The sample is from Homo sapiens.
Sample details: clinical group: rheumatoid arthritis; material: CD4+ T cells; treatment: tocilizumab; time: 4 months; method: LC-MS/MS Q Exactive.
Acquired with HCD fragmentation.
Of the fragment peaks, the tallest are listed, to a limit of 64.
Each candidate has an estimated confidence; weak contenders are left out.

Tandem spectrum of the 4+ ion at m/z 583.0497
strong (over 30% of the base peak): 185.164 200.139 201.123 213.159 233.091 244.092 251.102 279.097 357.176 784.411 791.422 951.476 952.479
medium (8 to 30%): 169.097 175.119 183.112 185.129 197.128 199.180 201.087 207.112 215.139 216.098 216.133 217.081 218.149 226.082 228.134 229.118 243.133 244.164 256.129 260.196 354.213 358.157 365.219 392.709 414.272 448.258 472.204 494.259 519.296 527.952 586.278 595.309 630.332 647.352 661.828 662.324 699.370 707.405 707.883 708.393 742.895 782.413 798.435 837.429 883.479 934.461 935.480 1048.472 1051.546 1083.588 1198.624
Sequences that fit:
1) YDLENLPASKDSIVHQAGMLK 99%
Modifications: none | Monoisotopic mass: 2328.1784 Da | Error: -3.7 ppm
Ions assigned: 791.422 is y_15^2, 251.102 is a_2, 279.097 is b_2, 357.176 is internal LEN, 784.411 is y_7, 519.296 is y_5, 883.479 is y_8, 1198.624 is y_11, 527.952 is y_15^3, 647.352 is y_6, 742.895 is y_14^2, 260.196 is y_2, 448.258 is y_4, 1083.588 is y_10, 392.709 is y_7^2, 782.413 is y_15-H2O^2, 630.332 is y_6-NH3, 256.129 is internal PAS, 472.204 is internal DLEN, 586.278 is internal PASKDS